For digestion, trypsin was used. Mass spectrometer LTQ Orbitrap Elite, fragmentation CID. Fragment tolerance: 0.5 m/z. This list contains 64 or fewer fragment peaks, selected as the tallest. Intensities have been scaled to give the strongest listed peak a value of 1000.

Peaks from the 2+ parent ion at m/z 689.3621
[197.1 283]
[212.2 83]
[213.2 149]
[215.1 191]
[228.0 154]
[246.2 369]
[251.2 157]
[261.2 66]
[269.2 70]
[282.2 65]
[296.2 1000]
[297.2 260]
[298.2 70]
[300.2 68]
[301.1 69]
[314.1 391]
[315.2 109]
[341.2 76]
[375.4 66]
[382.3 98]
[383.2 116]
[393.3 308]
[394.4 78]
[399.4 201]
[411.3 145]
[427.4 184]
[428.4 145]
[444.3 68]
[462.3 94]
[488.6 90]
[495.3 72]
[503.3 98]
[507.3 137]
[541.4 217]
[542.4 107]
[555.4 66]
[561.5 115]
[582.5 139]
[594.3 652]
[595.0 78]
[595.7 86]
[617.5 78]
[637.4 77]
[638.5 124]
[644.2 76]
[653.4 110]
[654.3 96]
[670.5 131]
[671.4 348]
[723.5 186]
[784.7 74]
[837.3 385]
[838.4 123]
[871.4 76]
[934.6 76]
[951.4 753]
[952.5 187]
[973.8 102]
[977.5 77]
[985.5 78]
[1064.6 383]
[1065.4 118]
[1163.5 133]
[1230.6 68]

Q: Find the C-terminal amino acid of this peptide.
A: R, arginine.

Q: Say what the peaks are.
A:
m/z 246.2: y2
m/z 393.3: y3
m/z 507.3: y4
m/z 594.3: y5
m/z 723.5: y6
m/z 837.3: y7
m/z 951.4: y8
m/z 1064.6: y9
m/z 1163.5: y10
m/z 582.5: y10^2
m/z 215.1: b2
m/z 314.1: b3
m/z 427.4: b4
m/z 541.4: b5
m/z 871.4: b8
m/z 985.5: b9
m/z 228.0: y2-H2O
m/z 375.4: y3-H2O
m/z 197.1: b2-H2O
m/z 296.2: b3-H2O
m/z 637.4: b6-H2O
m/z 638.5: b6-NH3
m/z 399.4: a4
m/z 394.4: y3 isotope
m/z 838.4: y7 isotope
m/z 952.5: y8 isotope
m/z 1065.4: y9 isotope

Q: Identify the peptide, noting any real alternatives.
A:
* ITVLNNESNFAR - 99%

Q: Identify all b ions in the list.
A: b2, b3, b4, b5, b8 and b9.

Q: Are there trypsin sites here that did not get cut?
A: There are none.

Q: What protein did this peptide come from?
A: Citrate synthase (Csl, Q80X68), residues 172 to 183.